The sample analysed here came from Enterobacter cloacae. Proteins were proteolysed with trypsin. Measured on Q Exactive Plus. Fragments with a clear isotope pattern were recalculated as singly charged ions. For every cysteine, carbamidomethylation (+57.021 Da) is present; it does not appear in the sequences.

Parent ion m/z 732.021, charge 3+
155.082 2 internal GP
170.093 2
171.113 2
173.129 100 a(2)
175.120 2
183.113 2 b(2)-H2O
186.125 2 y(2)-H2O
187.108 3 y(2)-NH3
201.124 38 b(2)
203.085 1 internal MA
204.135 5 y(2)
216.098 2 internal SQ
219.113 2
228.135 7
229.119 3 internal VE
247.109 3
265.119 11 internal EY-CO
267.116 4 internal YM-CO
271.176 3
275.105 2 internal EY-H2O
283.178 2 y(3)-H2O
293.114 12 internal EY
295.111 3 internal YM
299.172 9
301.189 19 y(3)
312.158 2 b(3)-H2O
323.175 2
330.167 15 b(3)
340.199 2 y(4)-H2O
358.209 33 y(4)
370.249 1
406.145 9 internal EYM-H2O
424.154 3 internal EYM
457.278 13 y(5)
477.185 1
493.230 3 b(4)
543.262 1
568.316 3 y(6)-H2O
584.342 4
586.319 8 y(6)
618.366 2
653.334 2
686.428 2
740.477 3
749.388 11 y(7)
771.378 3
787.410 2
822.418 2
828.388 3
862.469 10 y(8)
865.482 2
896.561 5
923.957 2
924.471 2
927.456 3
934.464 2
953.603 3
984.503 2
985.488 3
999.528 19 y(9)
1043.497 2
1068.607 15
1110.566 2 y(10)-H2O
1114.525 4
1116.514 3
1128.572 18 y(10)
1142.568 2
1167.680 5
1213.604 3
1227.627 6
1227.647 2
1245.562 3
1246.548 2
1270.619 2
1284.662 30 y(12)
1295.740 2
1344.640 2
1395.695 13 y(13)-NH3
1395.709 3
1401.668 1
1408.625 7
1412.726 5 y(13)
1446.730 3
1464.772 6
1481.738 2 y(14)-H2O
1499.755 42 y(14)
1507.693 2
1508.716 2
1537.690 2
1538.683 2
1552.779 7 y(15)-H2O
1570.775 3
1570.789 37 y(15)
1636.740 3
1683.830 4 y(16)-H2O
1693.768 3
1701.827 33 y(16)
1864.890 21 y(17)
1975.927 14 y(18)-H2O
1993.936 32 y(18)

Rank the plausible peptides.
TVEYMASQGVEHLYEVGPGK 0.99

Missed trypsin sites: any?
The peptide contains none.

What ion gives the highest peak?
The annotation at m/z 173.129 is a(2), which stands for the first 2 residues (TV), charge 1+, minus CO.